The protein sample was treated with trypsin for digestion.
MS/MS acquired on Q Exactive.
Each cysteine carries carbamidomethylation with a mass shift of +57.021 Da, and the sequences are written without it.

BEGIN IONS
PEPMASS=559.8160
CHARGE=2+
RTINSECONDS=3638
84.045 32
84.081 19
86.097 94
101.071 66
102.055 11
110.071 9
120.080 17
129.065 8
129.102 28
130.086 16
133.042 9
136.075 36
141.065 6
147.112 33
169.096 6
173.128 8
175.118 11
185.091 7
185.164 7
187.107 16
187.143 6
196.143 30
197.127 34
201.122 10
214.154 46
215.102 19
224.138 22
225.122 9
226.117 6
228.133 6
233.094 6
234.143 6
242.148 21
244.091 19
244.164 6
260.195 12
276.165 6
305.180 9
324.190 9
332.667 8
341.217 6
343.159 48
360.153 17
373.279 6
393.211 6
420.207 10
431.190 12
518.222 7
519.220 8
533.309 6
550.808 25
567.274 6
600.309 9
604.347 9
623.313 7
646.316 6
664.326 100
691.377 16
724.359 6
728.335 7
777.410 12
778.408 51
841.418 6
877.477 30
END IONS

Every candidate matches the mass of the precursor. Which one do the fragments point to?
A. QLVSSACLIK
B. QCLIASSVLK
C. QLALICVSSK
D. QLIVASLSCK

Option A, QLVSSACLIK. For the b and y ions, the match counts are 10 for A, 2 for B, 4 for C and 3 for D.

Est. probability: 99%
Peak identities: immonium Q-NH3 at 84.05; immonium K-NH3 at 84.08; immonium L/I at 86.10; a1 at 101.07; y1-H2O at 129.10; y1-NH3 at 130.09; immonium C(cam) at 133.04; y1 at 147.11; internal VS-H2O at 169.10; internal VS at 187.11; a2 at 214.15; b2-H2O at 224.14; b2-NH3 at 225.12; b2 at 242.15; y2 at 260.20; b3-NH3 at 324.19; b3 at 341.22; y3 at 373.28; y4 at 533.31; precursor-H2O 2+ at 550.81; y5 at 604.35; y6 at 691.38; b7-H2O at 728.34; y7 at 778.41; b8-H2O at 841.42; y8 at 877.48
Likely interfering peptide: VDQIPFDASK, 2+, precursor 560.29. Ions: b2 at 215.10; y2 at 234.14; y3 at 305.18; b3 at 343.16; y4 at 420.21; y5 at 567.27; y6 at 664.33; y7 at 777.41